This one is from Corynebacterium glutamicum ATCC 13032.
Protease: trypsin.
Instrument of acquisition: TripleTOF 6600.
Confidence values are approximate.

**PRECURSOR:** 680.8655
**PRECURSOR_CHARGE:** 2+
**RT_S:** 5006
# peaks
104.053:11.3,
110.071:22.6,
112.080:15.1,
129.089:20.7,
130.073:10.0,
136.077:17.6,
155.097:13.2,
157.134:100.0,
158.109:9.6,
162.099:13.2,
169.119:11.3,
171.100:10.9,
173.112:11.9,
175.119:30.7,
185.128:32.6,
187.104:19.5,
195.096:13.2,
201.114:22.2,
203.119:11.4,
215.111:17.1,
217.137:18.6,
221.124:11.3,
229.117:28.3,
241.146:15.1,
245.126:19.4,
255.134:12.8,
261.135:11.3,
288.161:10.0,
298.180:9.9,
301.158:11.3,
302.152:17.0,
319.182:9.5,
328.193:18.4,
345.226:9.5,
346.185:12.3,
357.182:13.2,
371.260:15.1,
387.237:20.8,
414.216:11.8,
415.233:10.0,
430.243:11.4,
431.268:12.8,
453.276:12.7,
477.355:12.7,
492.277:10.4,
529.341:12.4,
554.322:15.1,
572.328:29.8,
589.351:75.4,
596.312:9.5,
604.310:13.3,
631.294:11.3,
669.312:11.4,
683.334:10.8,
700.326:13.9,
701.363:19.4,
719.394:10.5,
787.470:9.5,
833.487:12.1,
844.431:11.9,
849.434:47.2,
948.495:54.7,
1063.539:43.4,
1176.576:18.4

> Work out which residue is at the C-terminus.
R, arginine.

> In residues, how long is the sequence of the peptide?
12 residues in total.

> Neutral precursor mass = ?
Applying (m/z − 1.00728) × 2 yields 1359.716 Da.

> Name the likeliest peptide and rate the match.
#1 ALLDVMEPFGIR, probability 99%

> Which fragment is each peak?
104.053 immonium M
157.134 a2
175.119 y1
185.128 b2
302.152 internal PFG
328.193 y3-NH3
345.226 y3
415.233 internal PFGI
572.328 y5-NH3
589.351 y5
701.363 y6-NH3
849.434 y7
948.495 y8
1063.539 y9

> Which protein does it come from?
Acetolactate synthase small subunit (Cgl1272, Q79VG4), residues 139 to 150.